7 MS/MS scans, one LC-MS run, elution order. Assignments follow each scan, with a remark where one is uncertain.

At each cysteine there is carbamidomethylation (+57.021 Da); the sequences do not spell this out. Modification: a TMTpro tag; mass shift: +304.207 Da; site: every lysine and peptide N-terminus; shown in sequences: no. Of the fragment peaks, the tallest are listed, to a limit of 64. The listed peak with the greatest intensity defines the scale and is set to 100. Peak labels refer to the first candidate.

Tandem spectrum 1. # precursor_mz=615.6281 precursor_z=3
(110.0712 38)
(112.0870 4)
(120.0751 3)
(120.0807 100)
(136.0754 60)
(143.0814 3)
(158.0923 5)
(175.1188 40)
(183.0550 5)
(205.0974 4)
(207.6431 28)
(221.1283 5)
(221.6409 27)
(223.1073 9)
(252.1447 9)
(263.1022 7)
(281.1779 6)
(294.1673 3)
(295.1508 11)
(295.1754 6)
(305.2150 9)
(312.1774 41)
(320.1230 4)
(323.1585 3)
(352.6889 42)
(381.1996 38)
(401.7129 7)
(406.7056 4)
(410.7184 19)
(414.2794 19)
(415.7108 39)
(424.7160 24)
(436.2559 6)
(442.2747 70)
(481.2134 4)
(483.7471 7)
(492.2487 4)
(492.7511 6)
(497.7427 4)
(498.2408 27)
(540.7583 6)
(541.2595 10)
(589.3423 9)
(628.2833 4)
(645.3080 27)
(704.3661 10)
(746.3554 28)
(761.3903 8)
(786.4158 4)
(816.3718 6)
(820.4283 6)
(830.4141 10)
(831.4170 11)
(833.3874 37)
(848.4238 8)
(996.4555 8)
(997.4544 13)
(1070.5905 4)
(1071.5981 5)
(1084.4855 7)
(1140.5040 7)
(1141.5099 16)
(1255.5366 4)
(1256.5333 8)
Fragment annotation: H immonium = 110.0712, R-17 immonium = 112.0870, F immonium = 120.0807, Y immonium = 136.0754, y1-17 = 158.0923, y1 = 175.1188, int(FG) = 205.0974, b1^2 = 221.6409, int(FD) = 263.1022, y2-18 = 294.1673, y2-17 = 295.1508, b2^2 = 295.1754, whole tag = 305.2150, y2 = 312.1774, int(FDG) = 320.1230, y5^2 = 323.1585, b3^2 = 352.6889, b4^2 = 381.1996, a1 = 414.2794, b5-18^2 = 415.7108, b5^2 = 424.7160, b1 = 442.2747, y4-17 = 481.2134, y4 = 498.2408, b7-18^2 = 540.7583, b7-18^2 M+1 = 541.2595, b2 = 589.3423, y5-17 = 628.2833, y5 = 645.3080, b3 = 704.3661, y6 = 746.3554, b4 = 761.3903, y7-17 = 816.3718, a5 = 820.4283, b5-18 = 830.4141, b5-18 M+1 = 831.4170, y7 = 833.3874, b5 = 848.4238, y8 = 996.4555, y8 M+1 = 997.4544, y10 = 1140.5040, y10 M+1 = 1141.5099, y11 = 1255.5366, y11 M+1 = 1256.5333
Peptide call: HFDGSYSTFGEHR via the M+1 peak
Assignment confidence: confident, 99%
Other contenders: none in contention
Monoisotopic mass: 1842.8610 Da | Residues whose order the peaks leave open: G10-E11

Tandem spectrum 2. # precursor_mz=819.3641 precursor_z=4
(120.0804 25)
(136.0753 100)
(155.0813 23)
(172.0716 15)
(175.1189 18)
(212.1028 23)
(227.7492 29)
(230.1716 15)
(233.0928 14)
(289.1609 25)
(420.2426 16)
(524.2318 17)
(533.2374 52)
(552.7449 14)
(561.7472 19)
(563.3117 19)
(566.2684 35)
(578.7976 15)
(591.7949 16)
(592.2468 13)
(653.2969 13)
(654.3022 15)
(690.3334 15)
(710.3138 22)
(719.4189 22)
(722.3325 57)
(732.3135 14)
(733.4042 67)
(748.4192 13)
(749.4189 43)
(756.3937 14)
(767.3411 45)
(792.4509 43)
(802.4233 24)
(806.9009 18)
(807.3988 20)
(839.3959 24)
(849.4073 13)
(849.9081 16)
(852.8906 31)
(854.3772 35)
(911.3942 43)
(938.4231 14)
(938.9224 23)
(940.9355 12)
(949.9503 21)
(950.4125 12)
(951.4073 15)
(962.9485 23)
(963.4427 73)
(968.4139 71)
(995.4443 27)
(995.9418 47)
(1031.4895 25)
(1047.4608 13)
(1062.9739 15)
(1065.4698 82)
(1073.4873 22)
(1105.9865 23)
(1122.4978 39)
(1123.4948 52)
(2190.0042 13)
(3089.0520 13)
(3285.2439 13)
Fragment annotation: F immonium = 120.0804, Y immonium = 136.0753, int(GP) = 155.0813, int(GN) = 172.0716, y1 = 175.1189, int(GGP) = 212.1028, y3 = 289.1609, y13-18^2 = 524.2318, y13^2 = 533.2374, y14-18^2 = 552.7449, y14^2 = 561.7472, b3 = 563.3117, y6 = 566.2684, b9^2 = 591.7949, y7 = 653.2969, y7 M+1 = 654.3022, y8 = 710.3138, b12^2 = 722.3325, y9 = 767.3411, b6-17 = 807.3988, y10 = 854.3772, y11 = 911.3942, y12-18 = 950.4125, y12-18 M+1 = 951.4073, y12 = 968.4139, y13-18 = 1047.4608, y13 = 1065.4698, y14 = 1122.4978, y14 M+1 = 1123.4948
Peptide call: SGNFGGSRN[Deamidated]M[Oxidation]GGPYGGGNYGPGGSGGSGGYGGR via the M+1 peak
Assignment confidence: probable, 90%
Other contenders: none in contention
Monoisotopic mass: 3272.4251 Da | Residues whose order the peaks leave open: S1-N3, F4-N9, M10-G12, P13-Y19, G28-Y30

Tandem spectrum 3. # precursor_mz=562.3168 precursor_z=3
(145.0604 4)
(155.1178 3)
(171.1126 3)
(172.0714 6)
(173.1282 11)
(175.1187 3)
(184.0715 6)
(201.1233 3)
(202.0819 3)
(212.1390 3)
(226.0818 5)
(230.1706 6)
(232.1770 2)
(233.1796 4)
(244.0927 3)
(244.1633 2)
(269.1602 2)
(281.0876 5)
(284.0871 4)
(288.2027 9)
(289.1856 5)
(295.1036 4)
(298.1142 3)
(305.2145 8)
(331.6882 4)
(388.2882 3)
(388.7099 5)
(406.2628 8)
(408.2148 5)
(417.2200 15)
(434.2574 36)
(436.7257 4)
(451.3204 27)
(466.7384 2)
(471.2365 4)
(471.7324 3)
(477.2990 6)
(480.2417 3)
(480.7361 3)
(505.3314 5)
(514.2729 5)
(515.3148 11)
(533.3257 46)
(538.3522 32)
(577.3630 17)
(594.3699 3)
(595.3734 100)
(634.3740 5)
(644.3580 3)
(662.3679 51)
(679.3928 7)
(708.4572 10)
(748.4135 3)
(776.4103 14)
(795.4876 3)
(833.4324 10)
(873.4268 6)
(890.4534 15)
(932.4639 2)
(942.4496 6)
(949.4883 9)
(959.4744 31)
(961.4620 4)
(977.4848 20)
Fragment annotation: int(GS) = 145.0604, int(LG) = 171.1126, int(NG) = 172.0714, int(SL-28) = 173.1282, int(GGS-18) = 184.0715, int(SL) = 201.1233, int(GGS) = 202.0819, int(EN-18) = 226.0818, int(EN) = 244.0927, y3-18^2 = 289.1856, whole tag = 305.2145, a1 = 406.2628, b1 = 434.2574, y1 = 451.3204, a2 = 505.3314, b2-18 = 515.3148, b2 = 533.3257, y2 = 538.3522, y3-18 = 577.3630, y3 = 595.3734, a3 = 634.3740, b3-18 = 644.3580, b3 = 662.3679, y4 = 708.4572, a4 = 748.4135, b4 = 776.4103, y5 = 795.4876, b5 = 833.4324, b6-17 = 873.4268, b6 = 890.4534, a7 = 949.4883, b7-18 = 959.4744, b7 = 977.4848
Peptide call: EVENGGSLGSK
Assignment confidence: confident, 99%
Other contenders: none in contention
Monoisotopic mass: 1683.9289 Da | Residues whose order the peaks leave open: none

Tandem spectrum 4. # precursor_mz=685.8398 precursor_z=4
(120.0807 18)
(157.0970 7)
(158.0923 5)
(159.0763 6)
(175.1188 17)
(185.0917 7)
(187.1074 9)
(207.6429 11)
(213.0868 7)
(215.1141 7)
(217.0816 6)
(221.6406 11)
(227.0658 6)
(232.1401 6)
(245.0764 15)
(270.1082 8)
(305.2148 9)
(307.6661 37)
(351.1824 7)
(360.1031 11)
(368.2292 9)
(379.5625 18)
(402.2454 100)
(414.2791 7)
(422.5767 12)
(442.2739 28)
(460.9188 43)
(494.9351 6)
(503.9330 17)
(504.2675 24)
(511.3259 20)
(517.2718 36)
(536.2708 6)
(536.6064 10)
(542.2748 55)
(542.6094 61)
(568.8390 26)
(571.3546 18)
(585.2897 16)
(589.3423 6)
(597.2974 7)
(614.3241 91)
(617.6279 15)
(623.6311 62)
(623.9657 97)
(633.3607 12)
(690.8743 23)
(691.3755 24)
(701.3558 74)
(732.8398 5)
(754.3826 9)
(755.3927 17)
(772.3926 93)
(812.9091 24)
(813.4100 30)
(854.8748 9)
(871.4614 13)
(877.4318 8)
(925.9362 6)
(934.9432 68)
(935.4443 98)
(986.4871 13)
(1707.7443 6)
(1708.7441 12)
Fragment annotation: F immonium = 120.0807, int(SP-28) = 157.0970, y1-17 = 158.0923, int(AS) = 159.0763, y1 = 175.1188, int(SP) = 185.0917, int(PD) = 213.0868, y2-17 = 215.1141, int(DE-28) = 217.0816, b1^2 = 221.6406, int(DE-18) = 227.0658, y2 = 232.1401, int(DE) = 245.0764, int(PDG) = 270.1082, whole tag = 305.2148, y6^2 = 307.6661, y7^2 = 351.1824, int(DED) = 360.1031, b4^3 = 379.5625, y4 = 402.2454, a1 = 414.2791, b5^3 = 422.5767, b1 = 442.2739, b6^3 = 460.9188, b7^3 = 503.9330, b7^3 M+1 = 504.2675, b3^2 = 511.3259, y5 = 517.2718, b8^3 = 542.2748, b8^3 M+1 = 542.6094, b4^2 = 568.8390, b9^3 = 585.2897, b2 = 589.3423, y6-17 = 597.2974, y6 = 614.3241, b10^3 = 623.6311, b10^3 M+1 = 623.9657, b5^2 = 633.3607, b6^2 = 690.8743, b6^2 M+1 = 691.3755, y7 = 701.3558, y8-18 = 754.3826, b7^2 = 755.3927, y8 = 772.3926, b8^2 = 812.9091, b8^2 M+1 = 813.4100, y9 = 871.4614, b9^2 = 877.4318, b10-18^2 = 925.9362, b10^2 = 934.9432, b10^2 M+1 = 935.4443, y10 = 986.4871
Peptide call: HFKDEDEDEDVASPDGLGR via the M+1 peak
Assignment confidence: confident, 99%
Other contenders: none in contention
Monoisotopic mass: 2738.3281 Da | Residues whose order the peaks leave open: G16-L17

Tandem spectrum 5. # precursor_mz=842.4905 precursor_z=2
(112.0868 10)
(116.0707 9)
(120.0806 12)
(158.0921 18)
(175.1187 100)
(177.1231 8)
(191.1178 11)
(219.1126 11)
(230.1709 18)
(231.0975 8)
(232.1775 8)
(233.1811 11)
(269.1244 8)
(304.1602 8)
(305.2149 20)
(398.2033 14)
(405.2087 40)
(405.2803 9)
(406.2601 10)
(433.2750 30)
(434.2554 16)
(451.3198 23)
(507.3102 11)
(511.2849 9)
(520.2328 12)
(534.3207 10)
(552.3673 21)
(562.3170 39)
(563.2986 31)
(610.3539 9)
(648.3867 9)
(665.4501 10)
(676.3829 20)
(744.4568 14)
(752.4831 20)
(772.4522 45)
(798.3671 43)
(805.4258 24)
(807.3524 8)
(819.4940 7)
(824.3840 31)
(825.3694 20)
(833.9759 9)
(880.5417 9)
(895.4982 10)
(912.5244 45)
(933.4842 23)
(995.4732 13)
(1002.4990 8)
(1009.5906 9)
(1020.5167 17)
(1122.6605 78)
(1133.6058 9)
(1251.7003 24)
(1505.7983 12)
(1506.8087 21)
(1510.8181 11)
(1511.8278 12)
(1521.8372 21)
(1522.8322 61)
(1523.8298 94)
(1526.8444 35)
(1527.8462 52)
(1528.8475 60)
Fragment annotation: R-17 immonium = 112.0868, y1-17 = 158.0921, y1 = 175.1187, whole tag = 305.2149, int(PTAQ) = 398.2033, a1 = 405.2803, b1 = 433.2750, int(PTAQL) = 511.2849, a2 = 534.3207, b2 = 562.3170, int(PTAQLV) = 610.3539, a4 = 744.4568, b4 = 772.4522, precursor-17^2 = 833.9759, y8-17 = 895.4982, y8 = 912.5244, y10 = 1122.6605, y11 = 1251.7003
Peptide call: QEPIPTAQLVQR
Assignment confidence: likely, 65%
Other contenders: something unlisted [unlikely, 35%]

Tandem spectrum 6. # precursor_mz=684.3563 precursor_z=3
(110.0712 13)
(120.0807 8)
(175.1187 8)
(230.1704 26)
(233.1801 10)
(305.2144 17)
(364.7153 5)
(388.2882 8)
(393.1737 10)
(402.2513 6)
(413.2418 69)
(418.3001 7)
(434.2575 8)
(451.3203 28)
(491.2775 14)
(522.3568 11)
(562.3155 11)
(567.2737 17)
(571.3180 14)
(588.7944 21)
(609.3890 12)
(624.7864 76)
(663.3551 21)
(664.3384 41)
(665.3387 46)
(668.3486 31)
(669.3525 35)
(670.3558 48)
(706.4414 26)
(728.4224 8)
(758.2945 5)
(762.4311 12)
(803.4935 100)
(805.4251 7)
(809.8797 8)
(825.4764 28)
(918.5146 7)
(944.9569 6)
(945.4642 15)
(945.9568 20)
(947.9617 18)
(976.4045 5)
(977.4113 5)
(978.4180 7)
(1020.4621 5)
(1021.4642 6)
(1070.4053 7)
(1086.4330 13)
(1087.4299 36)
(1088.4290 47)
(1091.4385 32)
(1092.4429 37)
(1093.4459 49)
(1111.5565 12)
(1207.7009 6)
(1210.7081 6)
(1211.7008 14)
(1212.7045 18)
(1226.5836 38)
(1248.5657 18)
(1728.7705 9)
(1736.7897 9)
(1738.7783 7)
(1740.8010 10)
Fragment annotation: F immonium = 120.0807, whole tag = 305.2144, y5^2 = 402.2513, y1 = 451.3203, b2 = 491.2775, y2 = 522.3568, b3 = 562.3155, y3 = 609.3890, y4 = 706.4414, b5 = 762.4311, y5 = 803.4935, y6 = 918.5146, b9 = 1248.5657
Peptide call: GEATVSFDDPPSAK with a sodium ion in place of a proton (+21.982 Da) (unlocalised)
Assignment confidence: probable, 90%
Other contenders: none in contention

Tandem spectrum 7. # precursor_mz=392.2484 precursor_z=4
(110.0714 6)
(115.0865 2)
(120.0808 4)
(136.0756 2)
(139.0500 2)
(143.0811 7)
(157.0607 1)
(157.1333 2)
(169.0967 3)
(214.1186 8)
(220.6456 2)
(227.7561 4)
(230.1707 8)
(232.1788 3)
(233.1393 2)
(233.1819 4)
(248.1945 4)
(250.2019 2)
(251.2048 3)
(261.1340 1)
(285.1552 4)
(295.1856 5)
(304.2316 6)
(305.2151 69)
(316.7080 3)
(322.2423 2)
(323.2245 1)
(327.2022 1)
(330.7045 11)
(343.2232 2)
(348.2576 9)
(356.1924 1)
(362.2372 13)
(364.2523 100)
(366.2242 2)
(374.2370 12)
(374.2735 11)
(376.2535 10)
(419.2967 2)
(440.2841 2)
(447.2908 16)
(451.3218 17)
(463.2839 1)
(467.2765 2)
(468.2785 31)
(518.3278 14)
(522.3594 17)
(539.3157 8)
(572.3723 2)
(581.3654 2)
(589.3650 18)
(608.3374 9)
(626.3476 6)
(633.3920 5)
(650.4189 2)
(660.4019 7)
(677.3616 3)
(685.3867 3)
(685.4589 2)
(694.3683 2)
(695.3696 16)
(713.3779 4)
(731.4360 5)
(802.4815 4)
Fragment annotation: int(AAA) = 214.1186, int(AAAA) = 285.1552, whole tag = 305.2151, int(AAAL) = 327.2022, a1 = 348.2576, b1 = 376.2535, a2 = 419.2967, b2 = 447.2908, y1 = 451.3218, b3 = 518.3278, y2 = 522.3594, b4 = 589.3650, y3-17 = 633.3920, y3 = 650.4189, b5 = 660.4019, b6 = 731.4360, b7 = 802.4815
Peptide call: AAAAAAALQAK via the M+1 peak
Assignment confidence: confident, 99%
Other contenders: none in contention
Monoisotopic mass: 1563.9594 Da | Residues whose order the peaks leave open: none

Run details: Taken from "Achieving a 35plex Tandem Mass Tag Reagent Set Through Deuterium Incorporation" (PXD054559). Species of origin: Homo sapiens. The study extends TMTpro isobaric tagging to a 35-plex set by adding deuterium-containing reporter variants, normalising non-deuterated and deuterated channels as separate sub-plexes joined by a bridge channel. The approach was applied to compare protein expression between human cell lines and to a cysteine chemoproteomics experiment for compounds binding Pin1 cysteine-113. Cell lysis in 8 M urea/EPPS, reduction (TCEP), alkylation (iodoacetamide), chloroform-methanol precipitation, Lys-C/trypsin digestion, TMTpro/TMTproD labelling with bridge channel, pooling, Sep-Pak desalting; Orbitrap Exploris 480 / Eclipse LC-MS/MS. Sample details: material: cells. Cleaved with trypsin. Fragmentation technique: HCD.